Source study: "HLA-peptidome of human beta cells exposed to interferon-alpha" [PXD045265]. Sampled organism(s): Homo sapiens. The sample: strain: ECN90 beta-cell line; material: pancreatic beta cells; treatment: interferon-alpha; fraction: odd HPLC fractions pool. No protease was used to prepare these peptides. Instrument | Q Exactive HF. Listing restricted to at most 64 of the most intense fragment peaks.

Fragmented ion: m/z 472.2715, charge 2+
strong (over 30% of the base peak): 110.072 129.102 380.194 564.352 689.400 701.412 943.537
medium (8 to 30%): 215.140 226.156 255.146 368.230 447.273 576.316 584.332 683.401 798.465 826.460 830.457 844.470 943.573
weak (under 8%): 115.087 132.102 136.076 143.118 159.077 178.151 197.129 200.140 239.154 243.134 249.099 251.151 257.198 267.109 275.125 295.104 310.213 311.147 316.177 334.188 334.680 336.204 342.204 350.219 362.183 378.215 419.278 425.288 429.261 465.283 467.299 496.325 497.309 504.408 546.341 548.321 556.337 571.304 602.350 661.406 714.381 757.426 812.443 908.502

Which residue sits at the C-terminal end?
V, valine.

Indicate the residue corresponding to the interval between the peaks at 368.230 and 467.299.
Measured gap 99.069 versus residue mass 99.068: a match to valine (V).

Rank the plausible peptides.
LEHPVLHV
How sure: 99%

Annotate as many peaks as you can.
110.072: immonium H, 197.129: int PV, 215.140: a(2), 243.134: b(2), 249.099: int EH-H2O, 251.151: int LH, 255.146: y(2), 267.109: int EH, 310.213: int PVL, 334.188: int HPV, 350.219: y(3)-H2O, 362.183: b(3)-H2O, 368.230: y(3), 380.194: b(3), 447.273: int HPVL, 467.299: y(4), 548.321: a(5), 564.352: y(5), 576.316: b(5), 661.406: a(6), 689.400: b(6), 701.412: y(6), 798.465: a(7), 812.443: y(7)-H2O, 826.460: b(7), 830.457: y(7), 943.537: precursor

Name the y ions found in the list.
y2, y3, y4, y5, y6 and y7.

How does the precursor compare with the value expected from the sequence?
Referenced to the computed m/z of 472.2716, the error is -0.3 ppm.

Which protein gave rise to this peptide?
Inactive C-alpha-formylglycine-generating enzyme 2 (SUMF2, Q8NBJ7), residues 140 to 147.